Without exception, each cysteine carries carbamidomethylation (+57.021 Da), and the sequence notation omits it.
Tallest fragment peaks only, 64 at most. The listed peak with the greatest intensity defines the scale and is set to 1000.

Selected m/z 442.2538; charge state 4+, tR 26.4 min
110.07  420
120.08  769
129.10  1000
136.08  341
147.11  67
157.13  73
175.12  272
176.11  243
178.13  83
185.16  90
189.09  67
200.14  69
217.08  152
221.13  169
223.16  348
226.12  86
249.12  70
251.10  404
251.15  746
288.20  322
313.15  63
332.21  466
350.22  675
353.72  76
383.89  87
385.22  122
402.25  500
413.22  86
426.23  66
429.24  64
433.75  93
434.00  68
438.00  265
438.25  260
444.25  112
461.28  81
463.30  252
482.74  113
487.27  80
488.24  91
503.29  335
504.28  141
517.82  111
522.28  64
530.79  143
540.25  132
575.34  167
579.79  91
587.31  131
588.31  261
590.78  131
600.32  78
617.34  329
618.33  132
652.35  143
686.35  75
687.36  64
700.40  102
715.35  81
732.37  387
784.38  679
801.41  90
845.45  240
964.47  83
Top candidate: HLVIKDSKLN[Deamidated]NTNIR [high, 99%]
Modifications: deamidation on N10
Calculated mass: 1764.9846 Da
Precursor mass error: +0.8 ppm
Intensity explained: 54%
Backbone bonds with an ion: 13 of 14
Source protein: SPARC-related modular calcium-binding protein 1 (SMOC1, Q9H4F8)
Residues: 205-219
Organism: Homo sapiens
Neutral mass: 1764.986 Da
Order not shown by the fragments: H1-L2
Marked peaks: 110.07 Imm-H, 175.12 y1, 223.16 a2, 251.15 b2, 288.20 y2, 332.21 b3-H2O, 350.22 b3, 353.72 b6^2, 383.89 b10^3, 385.22 y3-NH3, 402.25 y3, 438.00 prec-NH3^4, 438.25 prec-NH3^4 iso1, 444.25 int IKDS, 461.28 b8^2, 463.30 b4, 487.27 y8^2, 503.29 y4, 517.82 b9^2, 522.28 y9-NH3^2, 530.79 y9^2, 575.34 b10^2, 579.79 y10-NH3^2, 588.31 y10^2, 617.34 y5, 652.35 y11^2, 732.37 y6, 845.45 y7

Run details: Source species: Homo sapiens. Peptides were generated by digestion with trypsin. The peptide ions were fragmented by HCD.